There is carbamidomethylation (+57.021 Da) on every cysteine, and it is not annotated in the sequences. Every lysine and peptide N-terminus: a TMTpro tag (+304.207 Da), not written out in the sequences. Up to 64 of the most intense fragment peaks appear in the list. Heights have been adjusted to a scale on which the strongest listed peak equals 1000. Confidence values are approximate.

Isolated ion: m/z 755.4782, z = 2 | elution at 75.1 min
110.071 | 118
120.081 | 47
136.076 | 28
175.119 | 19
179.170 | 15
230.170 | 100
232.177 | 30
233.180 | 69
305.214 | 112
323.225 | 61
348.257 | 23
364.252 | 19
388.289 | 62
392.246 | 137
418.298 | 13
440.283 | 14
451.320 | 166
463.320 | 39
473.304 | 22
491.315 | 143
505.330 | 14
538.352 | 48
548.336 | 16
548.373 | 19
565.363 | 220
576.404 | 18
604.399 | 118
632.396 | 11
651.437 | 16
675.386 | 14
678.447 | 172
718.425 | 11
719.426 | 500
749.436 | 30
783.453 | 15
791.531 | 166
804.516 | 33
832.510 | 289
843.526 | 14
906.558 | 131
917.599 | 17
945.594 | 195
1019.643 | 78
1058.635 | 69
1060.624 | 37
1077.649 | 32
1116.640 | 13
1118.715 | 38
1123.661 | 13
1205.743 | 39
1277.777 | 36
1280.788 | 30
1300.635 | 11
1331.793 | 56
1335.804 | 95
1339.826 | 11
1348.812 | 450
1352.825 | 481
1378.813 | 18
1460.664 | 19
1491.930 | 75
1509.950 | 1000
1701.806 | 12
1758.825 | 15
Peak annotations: 1509.950 precursor, 719.426 b4, 832.510 b5, 565.363 y2, 945.594 b6, 678.447 y3, 791.531 y4, 451.320 y1, 491.315 b2, 392.246 b1, 906.558 y5, 604.399 b3, 305.214 tag ion, 1019.643 y6, 463.320 a2, 1118.715 y7, 804.516 a5, 473.304 b2-H2O, 364.252 a1, 576.404 a3, 917.599 a6, 548.336 y2-NH3
Assignment: SVIDIINK - 99%
Mods: only the fixed ones
Error: -0.3 ppm
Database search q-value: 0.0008
Organism: Rattus norvegicus
Observed mass: 1508.942 Da

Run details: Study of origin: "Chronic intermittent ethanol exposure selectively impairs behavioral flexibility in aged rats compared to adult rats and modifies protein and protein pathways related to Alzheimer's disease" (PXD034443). The sample derives from Rattus norvegicus. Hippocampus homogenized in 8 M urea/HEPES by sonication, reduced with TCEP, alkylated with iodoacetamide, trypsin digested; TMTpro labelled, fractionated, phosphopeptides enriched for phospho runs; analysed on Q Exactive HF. Sample details: material: hippocampus; time: aged (70 weeks old at start); tmt mix: ethanol gavage and water gavage rats; fraction: 14. The digestion used trypsin. Which instrument? Q Exactive HF.